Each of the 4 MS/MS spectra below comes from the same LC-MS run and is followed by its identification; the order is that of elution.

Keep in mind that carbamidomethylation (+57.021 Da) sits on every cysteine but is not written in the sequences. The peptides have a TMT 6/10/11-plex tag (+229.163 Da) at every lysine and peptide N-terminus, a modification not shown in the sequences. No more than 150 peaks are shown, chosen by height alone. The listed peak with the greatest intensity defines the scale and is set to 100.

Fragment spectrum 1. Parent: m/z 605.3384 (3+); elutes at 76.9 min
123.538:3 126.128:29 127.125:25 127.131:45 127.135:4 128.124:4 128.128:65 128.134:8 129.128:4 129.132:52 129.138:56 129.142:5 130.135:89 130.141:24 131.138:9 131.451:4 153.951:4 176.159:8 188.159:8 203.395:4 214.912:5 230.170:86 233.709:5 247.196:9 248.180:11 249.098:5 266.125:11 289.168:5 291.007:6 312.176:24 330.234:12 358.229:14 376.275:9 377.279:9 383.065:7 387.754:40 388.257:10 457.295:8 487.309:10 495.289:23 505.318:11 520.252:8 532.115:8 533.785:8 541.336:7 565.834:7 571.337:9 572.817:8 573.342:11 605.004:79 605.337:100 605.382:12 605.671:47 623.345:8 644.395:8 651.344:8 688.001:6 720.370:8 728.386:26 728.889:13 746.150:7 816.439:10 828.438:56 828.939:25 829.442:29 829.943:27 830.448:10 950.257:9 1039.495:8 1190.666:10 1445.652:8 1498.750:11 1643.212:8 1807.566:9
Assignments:
mz,ion
376.28,y_1
505.32,y_2
387.75,y_4^2+
1190.67,y_8
728.39,y_10^2+
358.23,b_1
495.29,b_2
623.35,b_3
312.18,b_3^2+
1039.50,b_7
520.25,b_7^2+
487.31,y_2-H2O
644.40,y_3-NH3
651.34,y_9-NH3^2+
330.23,a_1
605.00,parent^3+
230.17,tag ion
126.13,reporter ion
127.13,reporter ion
127.13,reporter ion
127.14,reporter ion
128.12,reporter ion
128.13,reporter ion
128.13,reporter ion
129.13,reporter ion
129.13,reporter ion
129.14,reporter ion
129.14,reporter ion
130.14,reporter ion
130.14,reporter ion
131.14,reporter ion
388.26,y_4^2+ 13C
605.34,parent^3+ 13C
605.67,parent^3+ 13C2
728.89,y_10^2+ 13C
Proposed peptide: QHQASEEIREK via the M+1 peak (secure, 99%)
Chemical formula: C71[13C]8H131N21[15N]2O25 | Calculated monoisotopic mass: 1811.9896 Da | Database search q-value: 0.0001

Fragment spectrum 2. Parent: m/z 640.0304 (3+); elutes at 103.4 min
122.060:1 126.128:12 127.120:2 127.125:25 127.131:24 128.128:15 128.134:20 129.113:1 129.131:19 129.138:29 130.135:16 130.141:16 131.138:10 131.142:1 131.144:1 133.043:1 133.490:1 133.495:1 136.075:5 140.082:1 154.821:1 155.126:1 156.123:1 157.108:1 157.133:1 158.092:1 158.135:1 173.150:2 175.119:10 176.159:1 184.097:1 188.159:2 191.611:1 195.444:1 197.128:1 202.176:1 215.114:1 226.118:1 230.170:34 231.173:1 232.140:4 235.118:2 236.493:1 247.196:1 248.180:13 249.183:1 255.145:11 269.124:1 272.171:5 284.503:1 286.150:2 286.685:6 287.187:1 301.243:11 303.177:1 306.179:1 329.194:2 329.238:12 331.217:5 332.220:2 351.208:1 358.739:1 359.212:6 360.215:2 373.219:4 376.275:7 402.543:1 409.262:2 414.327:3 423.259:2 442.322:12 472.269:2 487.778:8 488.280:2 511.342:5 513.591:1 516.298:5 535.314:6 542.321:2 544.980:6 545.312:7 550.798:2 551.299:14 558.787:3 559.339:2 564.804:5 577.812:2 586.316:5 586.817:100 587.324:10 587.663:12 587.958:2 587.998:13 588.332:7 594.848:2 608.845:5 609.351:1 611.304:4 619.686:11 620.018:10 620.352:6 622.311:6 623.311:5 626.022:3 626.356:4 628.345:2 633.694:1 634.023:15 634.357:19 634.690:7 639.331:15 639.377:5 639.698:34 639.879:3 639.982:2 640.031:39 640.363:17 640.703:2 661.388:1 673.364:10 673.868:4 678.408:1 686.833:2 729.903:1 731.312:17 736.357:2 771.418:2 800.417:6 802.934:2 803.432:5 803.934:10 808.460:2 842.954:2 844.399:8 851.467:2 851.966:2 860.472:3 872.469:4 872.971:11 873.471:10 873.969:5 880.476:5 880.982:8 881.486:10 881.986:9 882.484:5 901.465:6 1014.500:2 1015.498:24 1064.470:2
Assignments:
mz,ion
175.12,y_1
303.18,y_2
286.69,y_4^2+
351.21,y_5^2+
472.27,y_7^2+
359.21,b_1
358.74,b_2^2+
423.26,b_3^2+
487.78,b_4^2+
608.85,b_6^2+
673.36,b_7^2+
729.90,b_8^2+
157.11,y_1-H2O
158.09,y_1-NH3
286.15,y_2-NH3
535.31,b_5-H2O^2+
331.22,a_1
633.69,parent-H2O^3+
634.02,parent-NH3^3+
639.70,parent^3+
129.11,immonium R
230.17,tag ion
126.13,reporter ion
127.12,reporter ion
127.13,reporter ion
127.13,reporter ion
128.13,reporter ion
128.13,reporter ion
129.13,reporter ion
129.14,reporter ion
130.14,reporter ion
130.14,reporter ion
131.14,reporter ion
131.14,reporter ion
131.14,reporter ion
231.17,tag ion 13C
287.19,y_4^2+ 13C
332.22,a_1 13C
360.22,b_1 13C
488.28,b_4^2+ 13C
609.35,b_6^2+ 13C
634.36,parent-NH3^3+ 13C
634.69,parent-NH3^3+ 13C2
640.03,parent^3+ 13C
640.36,parent^3+ 13C2
640.70,parent^3+ 13C3
673.87,b_7^2+ 13C
Proposed peptide: EKEELEEIRQR via the M+1 peak (probable, 90%)
Chemical formula: C76[13C]8H143N21[15N]2O27 | Calculated monoisotopic mass: 1916.0733 Da | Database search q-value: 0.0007

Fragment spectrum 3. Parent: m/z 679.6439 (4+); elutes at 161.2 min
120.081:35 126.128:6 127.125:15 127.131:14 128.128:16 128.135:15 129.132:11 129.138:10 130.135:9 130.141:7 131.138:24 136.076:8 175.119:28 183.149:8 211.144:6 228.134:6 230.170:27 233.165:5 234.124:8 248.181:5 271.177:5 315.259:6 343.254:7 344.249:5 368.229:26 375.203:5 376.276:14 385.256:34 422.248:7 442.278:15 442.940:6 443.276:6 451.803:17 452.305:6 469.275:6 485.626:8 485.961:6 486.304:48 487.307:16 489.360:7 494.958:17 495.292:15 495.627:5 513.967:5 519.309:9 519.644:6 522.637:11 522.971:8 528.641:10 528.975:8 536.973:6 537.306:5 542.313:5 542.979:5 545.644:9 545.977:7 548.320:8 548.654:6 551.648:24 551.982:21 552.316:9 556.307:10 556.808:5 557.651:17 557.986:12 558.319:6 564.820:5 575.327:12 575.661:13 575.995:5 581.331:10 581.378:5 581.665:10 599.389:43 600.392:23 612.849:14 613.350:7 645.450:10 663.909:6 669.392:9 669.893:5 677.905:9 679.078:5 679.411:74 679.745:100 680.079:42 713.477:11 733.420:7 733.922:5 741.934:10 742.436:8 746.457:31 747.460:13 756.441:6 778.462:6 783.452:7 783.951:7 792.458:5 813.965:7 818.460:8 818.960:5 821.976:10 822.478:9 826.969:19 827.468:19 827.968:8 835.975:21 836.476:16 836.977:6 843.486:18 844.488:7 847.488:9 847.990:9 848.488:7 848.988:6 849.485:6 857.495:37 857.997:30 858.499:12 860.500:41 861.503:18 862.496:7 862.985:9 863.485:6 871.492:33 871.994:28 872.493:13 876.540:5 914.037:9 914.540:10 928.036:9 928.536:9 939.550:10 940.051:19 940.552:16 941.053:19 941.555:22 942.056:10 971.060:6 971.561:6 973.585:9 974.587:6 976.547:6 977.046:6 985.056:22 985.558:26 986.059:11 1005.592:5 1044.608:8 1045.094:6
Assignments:
mz,ion
175.12,y_1
385.26,y_3
486.30,y_4
599.39,y_5
746.46,y_6
860.50,y_7
973.59,y_8
843.49,b_6
422.25,b_6^2+
564.82,b_8^2+
677.91,b_10^2+
741.93,b_11^2+
494.96,b_11^3+
792.46,b_12^2+
528.64,b_12^3+
835.98,b_13^2+
557.65,b_13^3+
871.49,b_14^2+
581.33,b_14^3+
928.04,b_15^2+
985.06,b_16^2+
847.49,b_21^3+
271.18,y_2-NH3
368.23,y_3-NH3
469.28,y_4-NH3
581.38,y_5-H2O
556.31,b_8-NH3^2+
612.85,b_9-NH3^2+
669.39,b_10-NH3^2+
733.42,b_11-NH3^2+
783.45,b_12-H2O^2+
826.97,b_13-H2O^2+
862.99,b_14-NH3^2+
976.55,b_16-NH3^2+
183.15,int PL-CO
211.14,int PL
228.13,int LN
375.20,int LNF
120.08,immonium F
230.17,tag ion
126.13,reporter ion
127.13,reporter ion
127.13,reporter ion
128.13,reporter ion
128.14,reporter ion
129.13,reporter ion
129.14,reporter ion
130.14,reporter ion
130.14,reporter ion
131.14,reporter ion
487.31,y_4 13C
495.29,b_11^3+ 13C
495.63,b_11^3+ 13C2
528.98,b_12^3+ 13C
556.81,b_8-NH3^2+ 13C
557.99,b_13^3+ 13C
558.32,b_13^3+ 13C2
581.67,b_14^3+ 13C
600.39,y_5 13C
613.35,b_9-NH3^2+ 13C
669.89,b_10-NH3^2+ 13C
733.92,b_11-NH3^2+ 13C
742.44,b_11^2+ 13C
747.46,y_6 13C
783.95,b_12-H2O^2+ 13C
827.47,b_13-H2O^2+ 13C
827.97,b_13-H2O^2+ 13C2
836.48,b_13^2+ 13C
836.98,b_13^2+ 13C2
844.49,b_6 13C
861.50,y_7 13C
863.49,b_14-NH3^2+ 13C
871.99,b_14^2+ 13C
872.49,b_14^2+ 13C2
928.54,b_15^2+ 13C
974.59,y_8 13C
977.05,b_16-NH3^2+ 13C
985.56,b_16^2+ 13C
986.06,b_16^2+ 13C2
Proposed peptide: RIGTADRELIQTSALNFLTPLR via the M+1 peak (secure, 99%)
Chemical formula: C117[13C]4H205N34[15N]O35 | Calculated monoisotopic mass: 2713.5442 Da | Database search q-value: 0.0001

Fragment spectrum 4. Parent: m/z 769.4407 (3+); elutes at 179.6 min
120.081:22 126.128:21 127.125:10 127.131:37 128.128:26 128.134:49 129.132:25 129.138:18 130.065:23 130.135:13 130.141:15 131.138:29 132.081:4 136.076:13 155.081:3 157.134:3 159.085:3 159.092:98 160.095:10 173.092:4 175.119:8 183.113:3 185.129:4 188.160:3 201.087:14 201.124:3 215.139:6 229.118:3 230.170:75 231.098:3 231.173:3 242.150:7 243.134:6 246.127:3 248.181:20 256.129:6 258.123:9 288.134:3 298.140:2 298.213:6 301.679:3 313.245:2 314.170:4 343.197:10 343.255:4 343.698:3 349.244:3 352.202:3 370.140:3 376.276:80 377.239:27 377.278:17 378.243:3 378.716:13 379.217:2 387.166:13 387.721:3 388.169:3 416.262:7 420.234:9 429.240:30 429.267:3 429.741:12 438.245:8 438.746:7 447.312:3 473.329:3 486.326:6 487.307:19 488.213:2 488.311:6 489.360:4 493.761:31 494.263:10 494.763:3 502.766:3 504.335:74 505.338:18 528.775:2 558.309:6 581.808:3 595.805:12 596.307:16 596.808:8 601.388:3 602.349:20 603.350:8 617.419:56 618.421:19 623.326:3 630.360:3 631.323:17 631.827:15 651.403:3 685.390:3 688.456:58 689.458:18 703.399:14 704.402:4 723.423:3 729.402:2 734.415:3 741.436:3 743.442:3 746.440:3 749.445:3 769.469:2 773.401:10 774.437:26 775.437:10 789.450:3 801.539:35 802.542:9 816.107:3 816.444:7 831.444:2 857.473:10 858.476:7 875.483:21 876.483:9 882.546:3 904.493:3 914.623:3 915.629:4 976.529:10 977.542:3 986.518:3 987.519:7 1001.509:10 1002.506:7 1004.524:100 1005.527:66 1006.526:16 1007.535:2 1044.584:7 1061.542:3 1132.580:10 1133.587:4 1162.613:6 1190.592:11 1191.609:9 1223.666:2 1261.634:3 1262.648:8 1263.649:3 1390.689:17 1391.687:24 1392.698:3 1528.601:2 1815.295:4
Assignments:
mz,ion
376.28,y_1
504.34,y_2
617.42,y_3
688.46,y_4
801.54,y_5
914.62,y_6
377.24,b_1
602.35,b_3
703.40,b_4
774.44,b_5
875.48,b_6
1004.52,b_7
1261.63,b_9
1390.69,b_10
486.33,y_2-H2O
487.31,y_2-NH3
685.39,b_4-H2O
857.47,b_6-H2O
986.52,b_7-H2O
349.24,a_1
746.44,a_5
976.53,a_7
155.08,int TA-H2O
157.13,int LA-CO
173.09,int TA
185.13,int LA
201.09,int AE
215.14,int EI-CO
231.10,int TE
242.15,int LQ
243.13,int EI
258.12,int WA
298.21,int ILA
314.17,int AEI
387.17,int EWA
488.21,int ATEW
120.08,immonium F
159.09,immonium W
230.17,tag ion
126.13,reporter ion
127.13,reporter ion
127.13,reporter ion
128.13,reporter ion
128.13,reporter ion
129.13,reporter ion
129.14,reporter ion
130.14,reporter ion
130.14,reporter ion
131.14,reporter ion
160.10,immonium W 13C
231.17,tag ion 13C
377.28,y_1 13C
378.24,b_1 13C
388.17,int EWA 13C
488.31,y_2-NH3 13C
505.34,y_2 13C
603.35,b_3 13C
618.42,y_3 13C
689.46,y_4 13C
704.40,b_4 13C
775.44,b_5 13C
802.54,y_5 13C
858.48,b_6-H2O 13C
876.48,b_6 13C
915.63,y_6 13C
987.52,b_7-H2O 13C
1005.53,b_7 13C
1006.53,b_7 13C2
1007.54,b_7 13C3
1391.69,b_10 13C
1392.70,b_10 13C2
Proposed peptide: FPQTATEWAEILALQK via the M+2 peak (secure, 99%)
Chemical formula: C102[13C]8H172N22[15N]2O29 | Calculated monoisotopic mass: 2303.2931 Da | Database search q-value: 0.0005

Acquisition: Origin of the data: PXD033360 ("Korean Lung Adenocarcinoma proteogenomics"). The sample analysed here came from Homo sapiens. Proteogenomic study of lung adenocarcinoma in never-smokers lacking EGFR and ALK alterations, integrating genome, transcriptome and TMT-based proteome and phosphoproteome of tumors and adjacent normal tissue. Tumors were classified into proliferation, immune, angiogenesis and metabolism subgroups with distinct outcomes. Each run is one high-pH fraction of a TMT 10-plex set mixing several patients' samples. The sample: material: lung tissue; clinical group: never-smoker lung adenocarcinoma without EGFR or ALK alteration; extract: tryptic peptides, high-pH reversed-phase fraction, global proteome; fraction: 18. Peptides were generated by digestion with trypsin. The mass spectrometer used was Q Exactive, with HCD as the fragmentation method.